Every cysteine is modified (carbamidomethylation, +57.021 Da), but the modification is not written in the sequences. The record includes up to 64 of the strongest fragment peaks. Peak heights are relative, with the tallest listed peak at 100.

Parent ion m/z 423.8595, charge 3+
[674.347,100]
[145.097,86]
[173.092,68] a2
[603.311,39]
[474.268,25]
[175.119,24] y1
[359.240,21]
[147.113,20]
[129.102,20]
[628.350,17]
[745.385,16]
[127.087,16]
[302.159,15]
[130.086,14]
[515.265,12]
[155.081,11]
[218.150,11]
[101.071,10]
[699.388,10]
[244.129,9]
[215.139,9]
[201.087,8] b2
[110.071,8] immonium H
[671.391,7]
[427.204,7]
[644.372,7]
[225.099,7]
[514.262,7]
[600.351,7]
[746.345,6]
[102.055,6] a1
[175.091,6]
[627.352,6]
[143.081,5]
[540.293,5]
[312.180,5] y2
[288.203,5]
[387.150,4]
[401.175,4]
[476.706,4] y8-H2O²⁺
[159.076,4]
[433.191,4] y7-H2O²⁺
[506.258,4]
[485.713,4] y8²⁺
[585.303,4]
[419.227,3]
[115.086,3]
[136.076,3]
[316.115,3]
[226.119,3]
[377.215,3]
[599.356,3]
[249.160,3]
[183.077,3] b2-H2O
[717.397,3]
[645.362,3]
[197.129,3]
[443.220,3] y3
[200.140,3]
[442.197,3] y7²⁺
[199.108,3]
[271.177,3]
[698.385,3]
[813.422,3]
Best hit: EAVSHTSDMHR
Reliability: 65%
Runners-up: none in contention

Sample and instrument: Species listed for the study: Homo sapiens and Mus musculus. The study maps proteome and phosphoproteome remodeling in pancreatic islets of obese diabetic mice versus controls and in human islets chronically exposed to high glucose, to identify signaling nodes such as GSK3-PDX1 that control insulin secretion. Only one human islet run is present here. The protein sample was treated with trypsin for digestion. The spectra come from Q Exactive, and fragmentation was by HCD.